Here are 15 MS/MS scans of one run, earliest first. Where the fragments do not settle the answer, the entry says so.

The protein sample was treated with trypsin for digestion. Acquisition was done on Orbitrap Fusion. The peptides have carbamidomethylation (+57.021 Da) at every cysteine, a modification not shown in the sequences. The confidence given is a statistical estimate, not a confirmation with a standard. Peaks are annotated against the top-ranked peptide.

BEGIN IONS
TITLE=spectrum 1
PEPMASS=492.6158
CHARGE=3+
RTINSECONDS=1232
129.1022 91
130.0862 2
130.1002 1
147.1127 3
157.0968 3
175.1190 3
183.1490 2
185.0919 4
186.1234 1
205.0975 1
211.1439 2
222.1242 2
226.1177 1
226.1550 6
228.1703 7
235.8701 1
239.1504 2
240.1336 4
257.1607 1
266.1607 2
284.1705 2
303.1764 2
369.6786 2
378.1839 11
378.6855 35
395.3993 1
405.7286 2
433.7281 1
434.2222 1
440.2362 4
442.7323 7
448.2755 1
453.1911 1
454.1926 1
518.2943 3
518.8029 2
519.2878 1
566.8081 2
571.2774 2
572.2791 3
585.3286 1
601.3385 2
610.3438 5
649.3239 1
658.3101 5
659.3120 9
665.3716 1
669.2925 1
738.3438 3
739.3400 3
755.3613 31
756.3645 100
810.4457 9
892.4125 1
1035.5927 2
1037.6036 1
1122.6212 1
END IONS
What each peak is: y1 147.1127, y4 448.2755, y5 585.3286, y7 810.4457, y7^2 405.7286, y9 1035.5927, y9^2 518.2943, y10 1122.6212, y11^2 610.3438, b2 257.1607, b12^2 665.3716, y1-H2O 129.1022, y1-NH3 130.0862, y2-H2O 228.1703, y5-H2O^2 284.1705, y11-H2O^2 601.3385, b2-H2O 239.1504, b2-NH3 240.1336
Shortlist:
#1 KQPSPKPQHTTVK (0.90)
Modified residues: none
Formula: C65H110N20O19
Calculated mass: 1474.8256 Da
Backbone bonds with an ion: 7 of 12
Neutral mass: 1474.826 Da
Order taken from the database: K1-Q2, P5-K6, P7-Q8, T10-V12

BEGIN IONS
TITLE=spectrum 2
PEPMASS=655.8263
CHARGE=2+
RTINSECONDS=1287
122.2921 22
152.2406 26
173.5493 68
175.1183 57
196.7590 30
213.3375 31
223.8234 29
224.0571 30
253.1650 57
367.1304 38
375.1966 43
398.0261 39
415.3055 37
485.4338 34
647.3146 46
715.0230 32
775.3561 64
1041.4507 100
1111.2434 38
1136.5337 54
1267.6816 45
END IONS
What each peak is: y1 175.1183, y3 375.1966, y7 775.3561, y9 1041.4507, b10 1136.5337, b2-NH3 253.1650, p-NH3^2 647.3146
Shortlist:
#1 IRHEAEAEAER (0.90)
Modified residues: none
Formula: C53H87N19O20
Calculated mass: 1309.6375 Da
Backbone bonds with an ion: 4 of 10
Neutral mass: 1309.638 Da
Order taken from the database: I1-R2, H3-E4, A5-E8, A9-E10

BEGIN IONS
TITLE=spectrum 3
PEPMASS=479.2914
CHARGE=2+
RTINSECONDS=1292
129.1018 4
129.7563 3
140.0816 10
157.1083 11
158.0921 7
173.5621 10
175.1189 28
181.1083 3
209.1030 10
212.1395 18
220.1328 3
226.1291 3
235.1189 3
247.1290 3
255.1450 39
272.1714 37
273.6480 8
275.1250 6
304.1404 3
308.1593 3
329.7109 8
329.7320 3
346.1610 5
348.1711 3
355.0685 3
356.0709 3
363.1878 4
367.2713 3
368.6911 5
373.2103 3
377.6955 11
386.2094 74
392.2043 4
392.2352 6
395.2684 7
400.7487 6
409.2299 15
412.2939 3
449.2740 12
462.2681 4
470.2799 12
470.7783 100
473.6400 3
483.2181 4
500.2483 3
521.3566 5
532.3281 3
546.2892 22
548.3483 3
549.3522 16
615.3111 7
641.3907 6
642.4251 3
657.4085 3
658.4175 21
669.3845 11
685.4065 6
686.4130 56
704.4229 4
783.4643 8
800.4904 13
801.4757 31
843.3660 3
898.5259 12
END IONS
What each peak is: none
Shortlist: no reliable match
Neutral mass: 956.568 Da

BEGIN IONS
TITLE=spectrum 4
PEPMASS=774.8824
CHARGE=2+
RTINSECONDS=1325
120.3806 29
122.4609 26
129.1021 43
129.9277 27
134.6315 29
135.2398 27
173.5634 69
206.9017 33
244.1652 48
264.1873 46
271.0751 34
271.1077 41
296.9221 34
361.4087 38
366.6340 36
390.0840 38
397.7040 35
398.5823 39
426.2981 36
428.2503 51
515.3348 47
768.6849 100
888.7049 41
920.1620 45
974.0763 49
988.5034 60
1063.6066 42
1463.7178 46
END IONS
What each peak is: y2 244.1652, y4 428.2503, y9 988.5034, y1-H2O 129.1021
Shortlist:
#1 KMTAEKESDTPSPK (0.60)
#2 something unlisted (0.40)
Neutral mass: 1547.750 Da

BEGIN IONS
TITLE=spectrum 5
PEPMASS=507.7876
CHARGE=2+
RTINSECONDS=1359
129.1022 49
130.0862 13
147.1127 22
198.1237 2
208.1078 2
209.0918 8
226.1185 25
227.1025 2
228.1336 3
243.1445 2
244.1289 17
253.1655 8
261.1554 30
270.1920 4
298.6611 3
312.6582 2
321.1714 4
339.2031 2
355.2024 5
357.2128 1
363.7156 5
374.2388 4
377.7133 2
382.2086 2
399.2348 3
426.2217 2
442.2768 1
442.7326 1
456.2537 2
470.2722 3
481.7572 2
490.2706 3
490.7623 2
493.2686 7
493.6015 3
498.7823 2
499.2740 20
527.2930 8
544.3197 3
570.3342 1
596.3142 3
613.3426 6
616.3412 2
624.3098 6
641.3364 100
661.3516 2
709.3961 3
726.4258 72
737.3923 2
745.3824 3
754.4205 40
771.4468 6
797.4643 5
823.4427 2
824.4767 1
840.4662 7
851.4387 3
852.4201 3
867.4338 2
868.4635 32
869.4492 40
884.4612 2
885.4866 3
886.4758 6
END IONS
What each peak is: y1 147.1127, y2 261.1554, y3 374.2388, y6 616.3412, y7 745.3824, b2 270.1920, b3 399.2348, b4 470.2722, b5 527.2930, b6 641.3364, b6^2 321.1714, b7 754.4205, b7^2 377.7133, b8 868.4635, y1-H2O 129.1022, y1-NH3 130.0862, y2-H2O 243.1445, y2-NH3 244.1289, y3-NH3 357.2128, y8-NH3 884.4612, y8-NH3^2 442.7326, b2-NH3 253.1655, b3-NH3 382.2086, b6-NH3 624.3098, b6-NH3^2 312.6582, b7-NH3 737.3923, b8-NH3 851.4387, b8-NH3^2 426.2217, a4 442.2768, a6 613.3426, a7 726.4258, a8 840.4662, p-H2O^2 498.7823, p-NH3^2 499.2740, int(NI) 228.1336
Shortlist:
#1 LREAGNINK (0.99)
Modified residues: none
Formula: C42H75N15O14
Calculated mass: 1013.5618 Da
Backbone bonds with an ion: 7 of 8
Neutral mass: 1013.561 Da
Order taken from the database: L1-R2

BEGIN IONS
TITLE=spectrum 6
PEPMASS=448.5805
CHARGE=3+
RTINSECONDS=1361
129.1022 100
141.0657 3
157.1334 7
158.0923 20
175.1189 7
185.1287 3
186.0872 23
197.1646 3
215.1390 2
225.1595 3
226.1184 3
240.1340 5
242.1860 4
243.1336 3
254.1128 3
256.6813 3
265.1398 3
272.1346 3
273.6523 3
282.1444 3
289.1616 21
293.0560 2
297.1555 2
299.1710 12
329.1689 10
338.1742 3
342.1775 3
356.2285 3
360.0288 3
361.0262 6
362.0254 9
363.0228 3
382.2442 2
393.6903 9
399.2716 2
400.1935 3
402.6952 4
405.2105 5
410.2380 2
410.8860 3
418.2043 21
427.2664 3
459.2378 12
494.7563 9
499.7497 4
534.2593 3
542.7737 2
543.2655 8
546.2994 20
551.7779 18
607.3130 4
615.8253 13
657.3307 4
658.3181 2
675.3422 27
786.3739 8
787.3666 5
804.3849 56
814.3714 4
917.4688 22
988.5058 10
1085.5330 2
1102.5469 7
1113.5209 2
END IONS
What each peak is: y1 175.1189, y2 289.1616, y3 418.2043, y4 546.2994, y4^2 273.6523, y5 675.3422, y5^2 338.1742, y6 804.3849, y6^2 402.6952, y7 917.4688, y7^2 459.2378, y8 988.5058, y8^2 494.7563, y9 1102.5469, y9^2 551.7779, y10^2 615.8253, y10^3 410.8860, b2 242.1860, b3 356.2285, b4 427.2664, y1-NH3 158.0923, y2-NH3 272.1346, y3-H2O 400.1935, y4-NH3^2 265.1398, y5-H2O 657.3307, y5-NH3 658.3181, y5-H2O^2 329.1689, y6-H2O 786.3739, y6-H2O^2 393.6903, y9-H2O^2 542.7737, y9-NH3^2 543.2655, y10-NH3^2 607.3130, b2-NH3 225.1595, b4-NH3 410.2380, a4 399.2716, int(AI-CO) 157.1334, int(AI) 185.1287, int(NA) 186.0872, int(IE-CO) 215.1390, int(IE) 243.1336, int(NAI) 299.1710
Shortlist:
#1 LKNAIEEKENR (0.99)
Modified residues: none
Formula: C56H98N18O20
Calculated mass: 1342.7205 Da
Backbone bonds with an ion: 10 of 10
Neutral mass: 1342.720 Da
Order taken from the database: none

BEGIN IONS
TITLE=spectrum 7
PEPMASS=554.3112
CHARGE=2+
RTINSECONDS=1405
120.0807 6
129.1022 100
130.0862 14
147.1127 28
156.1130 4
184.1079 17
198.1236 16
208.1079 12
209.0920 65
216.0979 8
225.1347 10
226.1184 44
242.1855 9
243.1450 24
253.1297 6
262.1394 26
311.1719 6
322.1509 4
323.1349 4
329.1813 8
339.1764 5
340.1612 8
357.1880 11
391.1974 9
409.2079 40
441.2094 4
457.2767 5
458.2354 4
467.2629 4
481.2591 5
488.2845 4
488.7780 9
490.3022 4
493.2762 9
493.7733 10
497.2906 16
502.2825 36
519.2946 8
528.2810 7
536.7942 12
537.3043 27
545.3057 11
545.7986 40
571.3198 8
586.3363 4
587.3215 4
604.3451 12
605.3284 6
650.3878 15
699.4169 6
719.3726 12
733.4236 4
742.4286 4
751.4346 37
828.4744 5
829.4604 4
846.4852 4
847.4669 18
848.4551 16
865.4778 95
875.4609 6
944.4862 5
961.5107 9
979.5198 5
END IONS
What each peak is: y1 147.1127, y2 262.1394, y3 409.2079, y4 537.3043, y5 650.3878, y6 751.4346, y7 865.4778, y8^2 497.2906, b2 243.1450, b3 357.1880, b4 458.2354, b5 571.3198, b6 699.4169, b7 846.4852, b8 961.5107, b8^2 481.2591, y1-H2O 129.1022, y1-NH3 130.0862, y3-H2O 391.1974, y4-H2O 519.2946, y6-H2O 733.4236, y7-H2O 847.4669, y7-NH3 848.4551, y8-H2O^2 488.2845, y8-NH3^2 488.7780, b2-H2O 225.1347, b2-NH3 226.1184, b3-H2O 339.1764, b3-NH3 340.1612, b4-NH3 441.2094, b7-H2O 828.4744, b7-NH3 829.4604, b8-NH3 944.4862, p-H2O^2 545.3057, p-NH3^2 545.7986, int(NT) 216.0979, int(LK) 242.1855, int(NTL-H2O) 311.1719, int(NTL) 329.1813, int(KNTL) 457.2767, int(TLKF) 490.3022, F immonium 120.0807
Shortlist:
#1 NKNTLKFDK (0.99)
Modified residues: none
Formula: C49H82N14O15
Calculated mass: 1106.6084 Da
Backbone bonds with an ion: 8 of 8
Neutral mass: 1106.608 Da
Order taken from the database: none

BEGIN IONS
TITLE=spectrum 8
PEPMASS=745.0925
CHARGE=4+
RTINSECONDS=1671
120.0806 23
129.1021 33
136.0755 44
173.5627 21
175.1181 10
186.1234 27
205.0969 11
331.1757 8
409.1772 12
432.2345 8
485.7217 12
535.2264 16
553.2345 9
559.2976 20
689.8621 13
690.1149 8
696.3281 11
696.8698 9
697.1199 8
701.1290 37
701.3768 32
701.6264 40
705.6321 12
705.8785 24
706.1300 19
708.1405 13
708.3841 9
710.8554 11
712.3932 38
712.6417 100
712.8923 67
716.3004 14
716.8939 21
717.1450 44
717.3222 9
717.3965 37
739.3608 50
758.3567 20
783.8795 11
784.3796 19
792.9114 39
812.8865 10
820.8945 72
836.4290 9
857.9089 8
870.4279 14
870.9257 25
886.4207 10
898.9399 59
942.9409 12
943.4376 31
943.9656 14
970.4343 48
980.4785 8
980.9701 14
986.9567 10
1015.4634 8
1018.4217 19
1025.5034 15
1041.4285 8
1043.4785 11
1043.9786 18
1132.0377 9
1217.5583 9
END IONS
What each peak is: y1 175.1181, y9^2 559.2976, y12^2 710.8554, y13^2 739.3608, y14^2 820.8945, y15^2 870.4279, y16^2 898.9399, y17^2 980.4785, b5 553.2345, b6 716.3004, b7^2 409.1772, b9 1018.4217, b5-H2O 535.2264, Y immonium 136.0755, y15^2+i 870.9257
Shortlist:
#1 HDNSVYTSNYGVYGSTDMSSQRKPQR (0.90)
Modified residues: none
Formula: C124H189N39O45S
Calculated mass: 2976.3420 Da
Backbone bonds with an ion: 11 of 25
Neutral mass: 2976.341 Da
Order taken from the database: H1-V5, S8-N9, S15-D17, M18-Q25

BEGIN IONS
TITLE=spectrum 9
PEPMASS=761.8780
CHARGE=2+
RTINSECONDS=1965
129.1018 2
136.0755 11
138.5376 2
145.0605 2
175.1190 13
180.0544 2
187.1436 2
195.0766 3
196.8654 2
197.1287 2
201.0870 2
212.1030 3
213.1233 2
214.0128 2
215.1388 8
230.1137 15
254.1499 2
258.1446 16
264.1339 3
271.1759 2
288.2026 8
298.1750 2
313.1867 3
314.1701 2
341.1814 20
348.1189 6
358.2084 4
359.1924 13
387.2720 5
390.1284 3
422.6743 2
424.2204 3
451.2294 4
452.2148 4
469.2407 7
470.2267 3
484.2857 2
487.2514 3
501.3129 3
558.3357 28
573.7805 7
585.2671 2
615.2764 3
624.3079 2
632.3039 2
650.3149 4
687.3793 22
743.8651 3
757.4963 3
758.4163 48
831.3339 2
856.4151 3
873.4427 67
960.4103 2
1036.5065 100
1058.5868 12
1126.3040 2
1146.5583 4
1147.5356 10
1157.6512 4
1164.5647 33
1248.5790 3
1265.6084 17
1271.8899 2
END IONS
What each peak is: y1 175.1190, y2 288.2026, y3 387.2720, y4 501.3129, y5 558.3357, y6 687.3793, y7 758.4163, y8 873.4427, y9 1036.5065, y10 1164.5647, y11 1265.6084, b2 145.0605, b3 258.1446, b4 359.1924, b5 487.2514, b6 650.3149, y2-NH3 271.1759, y4-NH3 484.2857, y8-NH3 856.4151, y10-H2O 1146.5583, y10-NH3 1147.5356, y10-H2O^2 573.7805, y11-NH3 1248.5790, y11-H2O^2 624.3079, b4-H2O 341.1814, b5-H2O 469.2407, b5-NH3 470.2267, b6-H2O 632.3039, int(LT-CO) 187.1436, int(LT-H2O) 197.1287, int(AE) 201.0870, int(TQ-H2O) 212.1030, int(LT) 215.1388, int(TQ) 230.1137, Y immonium 136.0755
Shortlist:
#1 SGLTQYDAEGNVIR (0.99)
Modified residues: none
Formula: C64H103N19O24
Calculated mass: 1521.7423 Da
Backbone bonds with an ion: 12 of 13
Neutral mass: 1521.741 Da
Order taken from the database: S1-G2

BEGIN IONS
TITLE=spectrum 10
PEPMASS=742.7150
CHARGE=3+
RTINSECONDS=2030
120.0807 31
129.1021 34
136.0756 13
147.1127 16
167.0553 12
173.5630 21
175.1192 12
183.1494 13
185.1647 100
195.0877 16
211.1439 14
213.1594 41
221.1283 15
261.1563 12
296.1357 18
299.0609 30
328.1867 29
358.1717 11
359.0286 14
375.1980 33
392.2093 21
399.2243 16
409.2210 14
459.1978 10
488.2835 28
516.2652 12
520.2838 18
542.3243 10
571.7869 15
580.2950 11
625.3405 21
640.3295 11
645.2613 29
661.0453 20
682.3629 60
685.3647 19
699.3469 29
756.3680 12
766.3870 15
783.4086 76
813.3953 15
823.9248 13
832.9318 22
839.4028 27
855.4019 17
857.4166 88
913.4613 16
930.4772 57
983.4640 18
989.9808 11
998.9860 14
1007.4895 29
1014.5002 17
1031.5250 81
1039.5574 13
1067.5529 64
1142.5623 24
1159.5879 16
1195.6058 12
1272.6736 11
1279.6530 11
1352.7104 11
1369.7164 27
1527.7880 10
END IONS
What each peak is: y1 147.1127, y2 261.1563, y3 375.1980, y4 488.2835, y5 625.3405, y6 682.3629, y7 783.4086, y7^2 392.2093, y8 930.4772, y9 1031.5250, y9^2 516.2652, y10 1159.5879, y10^2 580.2950, y11 1272.6736, y12 1369.7164, y12^2 685.3647, y14 1527.7880, y15^2 832.9318, y18^2 1007.4895, b2 213.1594, b3 328.1867, b4 399.2243, b6 699.3469, b7 756.3680, b8 857.4166, b10 1067.5529, b11 1195.6058, y1-H2O 129.1021, y3-NH3 358.1717, y7-NH3 766.3870, y8-NH3 913.4613, y9-NH3 1014.5002, y10-NH3 1142.5623, y10-NH3^2 571.7869, y12-NH3 1352.7104, y15-H2O^2 823.9248, y18-NH3^2 998.9860, b8-H2O 839.4028, a2 185.1647, a10 1039.5574, int(PL-CO) 183.1494, int(HG) 195.0877, int(PL) 211.1439, int(HGT) 296.1357, int(TGHL) 409.2210, int(YHGT) 459.1978, F immonium 120.0807, Y immonium 136.0756
Shortlist:
#1 LVDAYHGTPLQTFTGHLNNK (0.99)
Modified residues: none
Formula: C100H152N28O30
Calculated mass: 2225.1229 Da
Backbone bonds with an ion: 18 of 19
Neutral mass: 2225.123 Da
Order taken from the database: L1-V2

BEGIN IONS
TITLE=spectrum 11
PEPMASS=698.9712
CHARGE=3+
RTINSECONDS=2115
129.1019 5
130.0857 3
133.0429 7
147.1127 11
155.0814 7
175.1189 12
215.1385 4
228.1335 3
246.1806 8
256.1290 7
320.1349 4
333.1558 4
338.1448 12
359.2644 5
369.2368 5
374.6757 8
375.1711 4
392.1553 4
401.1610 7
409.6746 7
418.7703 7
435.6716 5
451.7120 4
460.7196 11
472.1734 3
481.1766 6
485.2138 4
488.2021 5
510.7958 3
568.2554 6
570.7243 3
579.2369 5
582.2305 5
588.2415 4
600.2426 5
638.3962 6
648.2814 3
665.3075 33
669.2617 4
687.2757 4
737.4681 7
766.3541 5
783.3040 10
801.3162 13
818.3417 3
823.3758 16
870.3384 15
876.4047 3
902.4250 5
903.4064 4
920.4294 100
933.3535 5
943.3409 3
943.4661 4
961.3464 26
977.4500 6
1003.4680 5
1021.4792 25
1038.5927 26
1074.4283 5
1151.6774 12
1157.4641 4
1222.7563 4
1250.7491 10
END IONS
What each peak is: y1 175.1189, y4 568.2554, y5 665.3075, y5^2 333.1558, y6 766.3541, y7 823.3758, y8 920.4294, y8^2 460.7196, y9 1021.4792, b3 338.1448, b4 485.2138, b5 600.2426, b6 687.2757, b7 801.3162, b7^2 401.1610, b8 961.3464, b8^2 481.1766, b9 1074.4283, b10^2 588.2415, y5-NH3 648.2814, y6-H2O^2 374.6757, y6-NH3^2 375.1711, y8-H2O 902.4250, y8-NH3 903.4064, y8-H2O^2 451.7120, y9-H2O 1003.4680, b3-H2O 320.1349, b5-H2O 582.2305, b6-H2O 669.2617, b7-H2O 783.3040, b7-H2O^2 392.1553, b8-H2O 943.3409, b8-H2O^2 472.1734, b10-H2O 1157.4641, b10-H2O^2 579.2369, a8 933.3535, int(PG) 155.0814, int(IT) 215.1385, int(TPG) 256.1290, C(cam) immonium 133.0429
Shortlist:
#1 EAHFDSNCITPGTPFMDR (0.99)
Modified residues: only the fixed ones
Formula: C89H131N25O30S2
Calculated mass: 2093.8935 Da
Backbone bonds with an ion: 13 of 17
Neutral mass: 2093.892 Da
Order taken from the database: E1-H3, F15-D17

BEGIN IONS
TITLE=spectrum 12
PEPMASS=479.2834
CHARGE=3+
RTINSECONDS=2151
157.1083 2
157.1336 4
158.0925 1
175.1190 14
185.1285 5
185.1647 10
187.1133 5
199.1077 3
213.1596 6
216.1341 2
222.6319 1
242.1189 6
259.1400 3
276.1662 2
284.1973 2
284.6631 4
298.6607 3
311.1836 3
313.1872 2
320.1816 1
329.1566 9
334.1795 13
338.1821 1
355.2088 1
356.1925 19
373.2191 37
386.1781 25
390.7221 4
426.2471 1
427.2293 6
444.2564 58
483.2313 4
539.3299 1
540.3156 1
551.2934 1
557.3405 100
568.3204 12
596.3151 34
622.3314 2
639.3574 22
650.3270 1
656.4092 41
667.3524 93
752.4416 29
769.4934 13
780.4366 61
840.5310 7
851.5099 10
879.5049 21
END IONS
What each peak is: y1 175.1190, y2 276.1662, y3 373.2191, y3^2 187.1133, y4 444.2564, y4^2 222.6319, y5 557.3405, y6 656.4092, y7 769.4934, y8 840.5310, b3 329.1566, b4 386.1781, b5 483.2313, b5^2 242.1189, b6 596.3151, b6^2 298.6607, b7 667.3524, b7^2 334.1795, b8 780.4366, b8^2 390.7221, b9 879.5049, y1-H2O 157.1083, y1-NH3 158.0925, y2-NH3 259.1400, y3-H2O 355.2088, y3-NH3 356.1925, y4-H2O 426.2471, y4-NH3 427.2293, y5-H2O 539.3299, y5-NH3 540.3156, b7-NH3 650.3270, a6 568.3204, a7 639.3574, a8 752.4416, a9 851.5099, int(IA-CO) 157.1336, int(IA) 185.1285, int(LV-CO) 185.1647, int(PT) 199.1077, int(LV) 213.1596, int(ALV) 284.1973
Shortlist:
#1 RGDGPIALVLAPTR (0.99)
Modified residues: none
Formula: C63H110N20O18
Calculated mass: 1434.8307 Da
Backbone bonds with an ion: 11 of 13
Neutral mass: 1434.828 Da
Order taken from the database: R1-D3

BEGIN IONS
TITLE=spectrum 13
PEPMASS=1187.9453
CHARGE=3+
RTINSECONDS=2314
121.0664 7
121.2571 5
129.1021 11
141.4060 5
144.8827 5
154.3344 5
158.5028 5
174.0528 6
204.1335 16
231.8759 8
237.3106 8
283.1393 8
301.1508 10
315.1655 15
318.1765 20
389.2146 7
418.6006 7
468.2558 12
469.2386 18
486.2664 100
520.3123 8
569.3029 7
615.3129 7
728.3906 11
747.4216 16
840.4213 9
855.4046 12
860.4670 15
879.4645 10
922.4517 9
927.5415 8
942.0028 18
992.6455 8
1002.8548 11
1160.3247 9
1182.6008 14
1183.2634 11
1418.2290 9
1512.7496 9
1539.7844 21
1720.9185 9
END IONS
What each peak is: y2 204.1335, y3 318.1765, y4 389.2146, y5 486.2664, y6 615.3129, y7 728.3906, y10^2 520.3123, y14^2 747.4216, y16^2 860.4670, y17^2 942.0028, b3 315.1655, b8 879.4645, b14^2 840.4213, y1-H2O 129.1021, y3-NH3 301.1508, y5-NH3 469.2386, int(PAN) 283.1393
Shortlist:
#1 LSNLNSLHEWEDKLYPEPDKNIVVLEPANGK (0.90)
Modified residues: none
Formula: C160H249N41O51
Calculated mass: 3560.8151 Da
Backbone bonds with an ion: 12 of 30
Neutral mass: 3560.814 Da
Order taken from the database: L1-N3, L4-H8, E9-L14, P16-E17, P18-N21, I22-V24, G30-K31

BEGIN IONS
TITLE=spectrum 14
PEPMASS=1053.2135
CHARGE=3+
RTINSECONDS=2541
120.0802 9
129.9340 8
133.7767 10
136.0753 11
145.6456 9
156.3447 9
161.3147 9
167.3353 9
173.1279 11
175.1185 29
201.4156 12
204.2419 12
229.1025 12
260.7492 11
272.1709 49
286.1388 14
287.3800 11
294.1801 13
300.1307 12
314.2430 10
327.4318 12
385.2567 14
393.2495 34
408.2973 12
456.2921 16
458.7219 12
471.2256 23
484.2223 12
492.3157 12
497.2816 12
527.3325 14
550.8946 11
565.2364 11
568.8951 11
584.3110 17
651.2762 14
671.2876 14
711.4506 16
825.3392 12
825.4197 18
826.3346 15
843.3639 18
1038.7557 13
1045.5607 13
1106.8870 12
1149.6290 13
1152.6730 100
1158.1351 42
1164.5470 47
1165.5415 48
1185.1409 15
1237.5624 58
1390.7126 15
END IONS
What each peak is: y1 175.1185, y2 272.1709, y3 385.2567, y4 456.2921, y5 527.3325, y7 711.4506, y12 1152.6730, y23^2 1158.1351, b3 300.1307, b8 843.3639, y23-NH3^2 1149.6290, b8-H2O 825.3392, b8-NH3 826.3346, int(VPP) 294.1801, int(VPPV) 393.2495, int(PPVVV) 492.3157
Shortlist:
#1 NNAENNSVPPVVVLDNSNQPSGSLLAAALPR (0.90)
Modified residues: none
Formula: C134H221N41O47
Calculated mass: 3156.6164 Da
Backbone bonds with an ion: 9 of 30
Neutral mass: 3156.619 Da
Order taken from the database: N1-A3, E4-V8, P9-Q19, P20-L24, L25-A26

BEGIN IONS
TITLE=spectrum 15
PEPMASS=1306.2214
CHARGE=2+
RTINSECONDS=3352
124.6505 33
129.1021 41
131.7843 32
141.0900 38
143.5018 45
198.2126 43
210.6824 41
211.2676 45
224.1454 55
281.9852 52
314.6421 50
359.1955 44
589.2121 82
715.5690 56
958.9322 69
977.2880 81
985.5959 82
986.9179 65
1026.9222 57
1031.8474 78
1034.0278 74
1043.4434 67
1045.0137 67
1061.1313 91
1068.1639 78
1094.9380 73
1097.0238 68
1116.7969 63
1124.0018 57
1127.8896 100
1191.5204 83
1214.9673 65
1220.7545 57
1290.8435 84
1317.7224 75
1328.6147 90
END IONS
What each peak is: none
Shortlist: unknown
Neutral mass: 2610.428 Da